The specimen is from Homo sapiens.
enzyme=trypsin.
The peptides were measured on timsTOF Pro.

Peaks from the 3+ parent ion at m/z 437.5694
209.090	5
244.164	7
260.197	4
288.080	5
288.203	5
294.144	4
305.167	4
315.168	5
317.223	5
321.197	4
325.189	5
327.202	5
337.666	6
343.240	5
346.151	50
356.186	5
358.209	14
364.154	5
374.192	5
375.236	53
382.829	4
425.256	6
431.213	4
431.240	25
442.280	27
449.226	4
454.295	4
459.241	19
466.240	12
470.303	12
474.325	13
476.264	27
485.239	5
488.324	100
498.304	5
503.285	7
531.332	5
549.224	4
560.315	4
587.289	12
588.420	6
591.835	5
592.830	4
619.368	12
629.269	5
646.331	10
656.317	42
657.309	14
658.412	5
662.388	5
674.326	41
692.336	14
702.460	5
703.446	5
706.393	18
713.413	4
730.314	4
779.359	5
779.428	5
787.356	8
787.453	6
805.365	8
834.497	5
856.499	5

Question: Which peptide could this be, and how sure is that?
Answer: EPHLQSMLSLR
Confidence in the match: 0.99

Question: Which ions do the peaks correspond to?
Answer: 488.324 is y4+, 375.236 is y3+, 346.151 is b3-H2O+, 674.326 is b6-H2O+, 476.264 is internal PHLQ, 459.241 is b4-H2O+, 706.393 is y6+, 358.209 is y3-NH3+, 692.336 is b6+, 619.368 is y5+, 470.303 is y4-H2O+, 466.240 is internal HLQS, 587.289 is b5-H2O+, 805.365 is b7-H2O+, 337.666 is b6-H2O++, 209.090 is b2-H2O+, 288.203 is y2+

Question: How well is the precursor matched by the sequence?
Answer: The expected m/z is 437.5677, making the error +3.9 ppm.

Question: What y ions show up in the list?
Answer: y2, y3, y4, y5 and y6.

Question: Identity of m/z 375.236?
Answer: m/z 375.236 represents y3+, namely the last 3 residues (SLR), charge 1+.

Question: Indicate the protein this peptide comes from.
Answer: Protein TANC2 (TANC2, Q9HCD6), residues 495 to 505.